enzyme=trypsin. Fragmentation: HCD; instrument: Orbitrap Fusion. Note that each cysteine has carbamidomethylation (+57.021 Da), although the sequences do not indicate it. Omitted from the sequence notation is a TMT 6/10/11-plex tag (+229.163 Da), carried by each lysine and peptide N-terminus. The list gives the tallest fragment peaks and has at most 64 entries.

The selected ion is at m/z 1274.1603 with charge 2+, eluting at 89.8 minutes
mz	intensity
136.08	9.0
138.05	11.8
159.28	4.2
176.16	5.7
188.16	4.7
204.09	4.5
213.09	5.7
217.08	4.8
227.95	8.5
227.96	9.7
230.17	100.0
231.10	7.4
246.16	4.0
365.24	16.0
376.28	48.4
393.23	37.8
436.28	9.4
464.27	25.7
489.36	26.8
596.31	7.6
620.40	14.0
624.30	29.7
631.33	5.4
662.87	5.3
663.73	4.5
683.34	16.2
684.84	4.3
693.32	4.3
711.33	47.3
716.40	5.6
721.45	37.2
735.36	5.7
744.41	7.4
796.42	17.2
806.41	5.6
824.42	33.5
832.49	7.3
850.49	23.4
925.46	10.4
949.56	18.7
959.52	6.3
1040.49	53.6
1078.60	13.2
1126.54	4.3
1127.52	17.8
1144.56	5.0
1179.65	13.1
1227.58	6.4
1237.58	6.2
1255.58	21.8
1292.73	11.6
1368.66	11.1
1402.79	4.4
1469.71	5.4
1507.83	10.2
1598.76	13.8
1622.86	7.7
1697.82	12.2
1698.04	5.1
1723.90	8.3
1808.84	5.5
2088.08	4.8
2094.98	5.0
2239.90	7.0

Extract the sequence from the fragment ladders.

The neutral mass calculated from the precursor m/z 1274.1603 and charge 2+ is 2546.306 Da.

Reading from the C-terminal end, the y series starts at water plus a proton (19.018):
y1 376.28: +357.26 = K(+229.16)
y2 489.36: +113.08 = L/I
y3 620.40: +131.04 = M
y4 721.45: +101.05 = T
y5 850.49: +129.04 = E
y6 949.56: +99.07 = V
y7 1078.60: +129.04 = E
y8 1179.65: +101.05 = T
y9 1292.73: +113.08 = L/I
y11 1507.83: +215.10 = a mass that would fit N + T, or Q + S
y12 1622.86: +115.03 = D
y13 1723.90: +101.04 = T
Final y -> MH+: 823.41 = an unread stretch

b-ion series, N-terminus onward, starting at 1.007 (a proton):
b1 393.23: +392.22 = Y with the terminal +229.16
b2 464.27: +71.04 = A
b3 624.30: +160.03 = C(+57.02)
b4 711.33: +87.03 = S
b5 824.42: +113.09 = L/I
b6 925.46: +101.04 = T
b7 1040.49: +115.03 = D
b8 1127.52: +87.03 = S
b9 1255.58: +128.06 = Q
b10 1368.66: +113.08 = L/I
b11 1469.71: +101.05 = T
b12 1598.76: +129.05 = E
b13 1697.82: +99.06 = V

It matches YACSITDSQLTEVETMLK, which is 2546.301 Da by calculation. Caveat: nothing in these steps tells L from I.

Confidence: high
Peak assignments:
- 376.28: y1
- 489.36: y2
- 620.40: y3
- 721.45: y4
- 850.49: y5
- 949.56: y6
- 1078.60: y7
- 1179.65: y8
- 1292.73: y9
- 1507.83: y11
- 1622.86: y12
- 1723.90: y13
- 393.23: b1
- 464.27: b2
- 624.30: b3
- 711.33: b4
- 824.42: b5
- 925.46: b6
- 1040.49: b7
- 1127.52: b8
- 1255.58: b9
- 1368.66: b10
- 1469.71: b11
- 1598.76: b12
- 1697.82: b13
- 832.49: y5-18
- 1402.79: y10-18
- 693.32: b4-18
- 806.41: b5-18
- 1237.58: b9-18
- 1808.84: b14-18
- 365.24: a1
- 436.28: a2
- 596.31: a3
- 683.34: a4
- 796.42: a5
- 1227.58: a9
- 213.09: int TE-18
- 217.08: int TD
- 231.10: int TE
- 136.08: Imm-Y
- 230.17: tag ion